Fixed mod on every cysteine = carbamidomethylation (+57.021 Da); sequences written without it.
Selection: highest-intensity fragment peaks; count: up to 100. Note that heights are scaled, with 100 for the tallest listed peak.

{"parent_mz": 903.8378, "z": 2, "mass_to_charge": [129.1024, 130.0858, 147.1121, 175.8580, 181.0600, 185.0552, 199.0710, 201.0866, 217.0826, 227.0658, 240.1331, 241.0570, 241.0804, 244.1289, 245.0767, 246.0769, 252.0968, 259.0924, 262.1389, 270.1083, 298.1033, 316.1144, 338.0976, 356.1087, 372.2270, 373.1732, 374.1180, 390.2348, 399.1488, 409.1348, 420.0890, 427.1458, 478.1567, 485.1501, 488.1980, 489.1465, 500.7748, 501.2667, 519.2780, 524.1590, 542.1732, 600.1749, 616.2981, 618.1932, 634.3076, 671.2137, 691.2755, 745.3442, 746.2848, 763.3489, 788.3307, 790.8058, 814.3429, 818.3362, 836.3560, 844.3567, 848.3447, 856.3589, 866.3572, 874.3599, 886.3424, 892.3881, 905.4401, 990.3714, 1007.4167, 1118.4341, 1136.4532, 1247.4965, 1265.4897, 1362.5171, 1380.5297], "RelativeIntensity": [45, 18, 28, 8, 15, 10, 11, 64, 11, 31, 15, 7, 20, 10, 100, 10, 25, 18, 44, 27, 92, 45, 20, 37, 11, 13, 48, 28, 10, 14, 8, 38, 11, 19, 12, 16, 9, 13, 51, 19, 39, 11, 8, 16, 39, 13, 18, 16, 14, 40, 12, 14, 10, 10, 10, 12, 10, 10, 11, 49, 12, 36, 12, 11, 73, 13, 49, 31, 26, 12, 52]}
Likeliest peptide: (-17.03)-QDAEDEEDEEDEKDK, 99%
Modifications: cyclisation to pyroglutamate on the N-terminus; Monoisotopic mass: 1805.6599 Da; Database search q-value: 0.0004; Protein: Nuclear migration protein nudC (Nudc, O35685); Species: Mus musculus; Neutral mass: 1805.661 Da
Peak identities: 147.11 = y1, 262.14 = y2, 390.23 = y3, 519.28 = y4, 634.31 = y5, 763.35 = y6, 892.39 = y7, 1007.42 = y8, 1136.45 = y9, 1265.49 = y10, 1380.53 = y11, 790.81 = y13++, 227.07 = b2, 298.10 = b3, 427.15 = b4, 542.17 = b5, 671.21 = b6, 129.10 = y1-H2O, 130.09 = y1-NH3, 244.13 = y2-H2O, 372.23 = y3-H2O, 501.27 = y4-H2O, 616.30 = y5-H2O, 745.34 = y6-H2O, 1247.50 = y10-H2O, 1362.52 = y11-H2O, 746.28 = y12-H2O++, 409.13 = b4-H2O, 524.16 = b5-H2O, 199.07 = a2, 270.11 = a3, 399.15 = a4, 201.09 = int. AE, 217.08 = int. ED-CO, 241.08 = int. EE-H2O, 245.08 = int. ED, 259.09 = int. EE, 316.11 = int. DAE, 356.11 = int. EDE-H2O, 373.17 = int. DEK, 374.12 = int. EDE, 488.20 = int. DEKD, 489.15 = int. DEED

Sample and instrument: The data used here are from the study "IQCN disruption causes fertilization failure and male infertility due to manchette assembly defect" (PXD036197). Taxonomy: Mus musculus. Conditions of this sample: strain: C57BL/6J; material: testis; time: 8 weeks of age; extract: calmodulin immunoprecipitation eluate. Digestion protease: trypsin. Instrument: Q Exactive HF. Fragment peaks have been charge-reduced to 1+ wherever their charge could be determined.